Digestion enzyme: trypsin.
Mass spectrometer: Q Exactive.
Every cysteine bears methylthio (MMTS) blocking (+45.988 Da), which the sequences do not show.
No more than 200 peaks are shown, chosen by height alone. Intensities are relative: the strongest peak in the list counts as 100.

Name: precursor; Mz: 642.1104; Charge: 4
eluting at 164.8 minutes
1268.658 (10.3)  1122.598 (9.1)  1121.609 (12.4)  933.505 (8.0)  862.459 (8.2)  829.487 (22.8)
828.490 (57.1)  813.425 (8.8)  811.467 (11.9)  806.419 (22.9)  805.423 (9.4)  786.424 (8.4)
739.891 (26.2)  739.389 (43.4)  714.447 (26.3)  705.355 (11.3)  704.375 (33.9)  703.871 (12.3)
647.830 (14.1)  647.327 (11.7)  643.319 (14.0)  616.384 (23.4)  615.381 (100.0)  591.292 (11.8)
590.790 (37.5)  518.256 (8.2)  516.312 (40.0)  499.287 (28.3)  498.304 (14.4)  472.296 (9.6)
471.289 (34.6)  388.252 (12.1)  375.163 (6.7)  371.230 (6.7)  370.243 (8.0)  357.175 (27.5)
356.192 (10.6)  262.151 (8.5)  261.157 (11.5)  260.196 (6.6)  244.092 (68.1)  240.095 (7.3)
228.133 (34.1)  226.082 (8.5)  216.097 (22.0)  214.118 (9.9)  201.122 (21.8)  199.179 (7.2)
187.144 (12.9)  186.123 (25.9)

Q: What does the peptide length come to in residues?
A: Peptide length = 22 residues.

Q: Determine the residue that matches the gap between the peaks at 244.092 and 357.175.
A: The match is leucine or isoleucine (L/I): gap 113.083, residue mass 113.084.

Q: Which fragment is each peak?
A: 186.12 (int NV-CO) | 201.12 (int LS) | 214.12 (int NV) | 216.10 (a2) | 226.08 (b2-H2O) | 228.13 (int LN) | 244.09 (b2) | 260.20 (y2) | 261.16 (int FL) | 356.19 (int VQQ) | 357.18 (b3) | 370.24 (y3-H2O) | 371.23 (y3-NH3) | 375.16 (int PNY) | 388.25 (y3) | 471.29 (y8 2+) | 498.30 (y4-H2O) | 499.29 (y4-NH3) | 516.31 (y4) | 590.79 (b10 2+) | 591.29 (b10 2+ M+1) | 615.38 (y5) | 616.38 (y5 M+1) | 647.33 (b11 2+) | 647.83 (b11 2+ M+1) | 703.87 (b12 2+) | 714.45 (y6) | 739.39 (b13 2+) | 739.89 (b13 2+ M+1) | 806.42 (b7) | 811.47 (y7-NH3) | 828.49 (y7) | 829.49 (y7 M+1)

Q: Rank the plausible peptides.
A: NELSKPHPNYILAFLNVVQQLK
Estimated confidence: firm, 99%

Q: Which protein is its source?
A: 5'-deoxynucleotidase YBR242W (YBR242W, P38331), residues 38 to 59.